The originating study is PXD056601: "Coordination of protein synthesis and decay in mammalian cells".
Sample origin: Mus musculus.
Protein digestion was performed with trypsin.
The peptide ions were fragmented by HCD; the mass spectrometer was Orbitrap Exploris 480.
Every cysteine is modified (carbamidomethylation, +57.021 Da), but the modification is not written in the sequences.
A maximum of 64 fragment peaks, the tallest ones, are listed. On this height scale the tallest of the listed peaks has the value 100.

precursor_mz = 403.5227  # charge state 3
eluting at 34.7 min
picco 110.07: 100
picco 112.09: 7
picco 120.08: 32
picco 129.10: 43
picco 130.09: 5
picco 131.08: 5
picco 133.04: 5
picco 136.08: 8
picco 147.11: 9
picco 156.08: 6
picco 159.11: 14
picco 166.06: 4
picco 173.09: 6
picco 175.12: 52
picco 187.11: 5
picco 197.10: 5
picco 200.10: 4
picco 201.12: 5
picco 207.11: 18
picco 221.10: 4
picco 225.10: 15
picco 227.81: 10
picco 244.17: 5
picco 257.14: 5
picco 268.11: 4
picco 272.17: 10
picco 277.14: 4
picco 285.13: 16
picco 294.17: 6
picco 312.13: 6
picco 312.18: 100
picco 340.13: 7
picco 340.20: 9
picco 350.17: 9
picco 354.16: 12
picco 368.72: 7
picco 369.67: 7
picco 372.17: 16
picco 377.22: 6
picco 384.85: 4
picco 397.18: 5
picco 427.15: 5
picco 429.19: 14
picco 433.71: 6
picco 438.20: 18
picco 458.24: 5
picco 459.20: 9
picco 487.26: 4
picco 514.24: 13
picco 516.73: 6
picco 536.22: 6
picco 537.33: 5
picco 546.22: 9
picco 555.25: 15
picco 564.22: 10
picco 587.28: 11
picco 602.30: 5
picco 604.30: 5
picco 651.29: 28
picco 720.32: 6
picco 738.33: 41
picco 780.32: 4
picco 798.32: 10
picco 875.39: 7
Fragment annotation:
m/z 175.12: y1
m/z 312.18: y2
m/z 514.24: y4
m/z 651.29: y5
m/z 738.33: y6
m/z 369.67: y6++
m/z 875.39: y7
m/z 438.20: y7++
m/z 555.25: y9++
m/z 187.11: b2
m/z 294.17: y2-H2O
m/z 720.32: y6-H2O
m/z 429.19: y7-H2O++
m/z 159.11: a2
m/z 197.10: int. HS-CO
m/z 225.10: int. HS
m/z 257.14: int. FH-CO
m/z 285.13: int. FH
m/z 312.13: int. SHS
m/z 340.13: int. HSD
m/z 354.16: int. SFH-H2O
m/z 372.17: int. SFH
m/z 459.20: int. SFHS
m/z 110.07: imm(H)
m/z 112.09: imm(R-NH3)
m/z 120.08: imm(F)
Top hit: VSFHSHSDHR
Chance of being right: 99%
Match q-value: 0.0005; Protein match: Cold shock domain-containing protein E1 (Csde1, Q91W50); Taxon: Mus musculus